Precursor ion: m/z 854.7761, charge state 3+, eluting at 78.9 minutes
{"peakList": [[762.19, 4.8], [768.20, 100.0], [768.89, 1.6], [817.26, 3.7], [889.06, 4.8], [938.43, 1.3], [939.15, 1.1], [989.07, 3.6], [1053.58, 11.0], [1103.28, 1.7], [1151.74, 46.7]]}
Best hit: IFPVETVVEEAIQC[+57.0215]AEKIASNSK
Match probability: 0.90
Molecular formula: C112H184N28O38S
Precursor mass error: +0.7 ppm
Intensity explained: 97%
Bond coverage: 5 of 22
Interpreted peaks: 768.20 -> y21^3, 1151.74 -> y21^2, 1053.58 -> y19^2, 762.19 -> y21-H2O^3, 889.06 -> y16^2, 817.26 -> y22^3, 989.07 -> y18^2

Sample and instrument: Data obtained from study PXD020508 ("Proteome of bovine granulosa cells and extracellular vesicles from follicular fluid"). The sample is from Bos taurus. Ultracentrifugation-isolated follicular fluid EVs and granulosa cells; 80 µg protein SDS-PAGE into 10 slices, DTT/iodoacetamide, in-gel trypsin digestion; nanoLC C18 (50 cm), LTQ Orbitrap Velos, positive DDA top-20 CID. Sample details: material: granulosa cells; setting: small antral follicles 3-6 mm; extract: SDS-PAGE 10 bands, in-gel trypsin digest. Proteolysis was carried out with trypsin. The spectra were recorded on LTQ Orbitrap Velos. Fragment tolerance: 0.5 m/z.